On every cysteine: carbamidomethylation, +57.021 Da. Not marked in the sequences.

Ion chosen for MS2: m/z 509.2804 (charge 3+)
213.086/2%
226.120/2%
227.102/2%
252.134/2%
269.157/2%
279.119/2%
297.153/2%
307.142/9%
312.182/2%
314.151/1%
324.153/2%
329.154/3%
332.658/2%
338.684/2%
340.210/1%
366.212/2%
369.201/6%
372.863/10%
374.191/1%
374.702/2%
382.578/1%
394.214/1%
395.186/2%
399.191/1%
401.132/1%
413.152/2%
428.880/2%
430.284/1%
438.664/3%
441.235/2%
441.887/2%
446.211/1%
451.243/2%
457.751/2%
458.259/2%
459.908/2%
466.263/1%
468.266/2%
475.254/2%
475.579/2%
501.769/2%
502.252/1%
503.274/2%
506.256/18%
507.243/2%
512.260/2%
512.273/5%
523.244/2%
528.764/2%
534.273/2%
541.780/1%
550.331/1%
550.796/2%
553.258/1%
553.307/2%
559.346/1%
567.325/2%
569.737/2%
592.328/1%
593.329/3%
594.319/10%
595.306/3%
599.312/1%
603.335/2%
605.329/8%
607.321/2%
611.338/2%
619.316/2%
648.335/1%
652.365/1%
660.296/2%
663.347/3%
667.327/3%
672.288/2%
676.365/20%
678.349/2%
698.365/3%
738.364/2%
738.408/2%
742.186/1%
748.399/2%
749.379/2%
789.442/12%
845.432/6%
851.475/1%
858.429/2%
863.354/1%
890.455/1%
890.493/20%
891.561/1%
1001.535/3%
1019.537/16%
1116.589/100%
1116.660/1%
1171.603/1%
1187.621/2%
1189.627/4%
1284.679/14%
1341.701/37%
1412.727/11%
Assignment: IAGPAPETIAVHGHR (0.99)
PTMs: none | Elemental formula: C67H108N22O19 | Calculated mass: 1524.8161 Da | Mass error: +2.1 ppm | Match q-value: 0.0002 | Protein: Zinc-finger domain protein (CCNA_00189, A0A0H3C5C9) | Position in protein: 17-31 | Taxon: Caulobacter vibrioides | Observed mass: 1524.819 Da | Specificity: one end was not made by the enzyme | Stretches of unproven order: H14-R15
Annotated peaks: 226.120 = int(AGP); 227.102 = int(PE); 297.153 = int(AGPA); 312.182 = y2; 338.684 = y6(2+); 369.201 = y3; 441.235 = int(PETI); 501.769 = y9-NH3(2+); 503.274 = p-H2O(3+); 506.256 = y4; 512.273 = int(PETIA); 594.319 = y11(2+); 605.329 = y5; 611.338 = int(PETIAV); 676.365 = y6; 698.365 = y14-NH3(2+); 789.442 = y7; 890.493 = y8; 1001.535 = y9-H2O; 1019.537 = y9; 1116.589 = y10; 1187.621 = y11; 1284.679 = y12; 1341.701 = y13; 1412.727 = y14

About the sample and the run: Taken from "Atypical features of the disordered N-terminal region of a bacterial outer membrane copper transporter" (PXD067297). Species: Caulobacter vibrioides NA1000. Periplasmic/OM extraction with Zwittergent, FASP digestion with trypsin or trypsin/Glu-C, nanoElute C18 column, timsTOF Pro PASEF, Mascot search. Conditions of this sample: strain: NA1000; medium: PYE. enzyme=trypsin. MS/MS acquired on timsTOF Pro.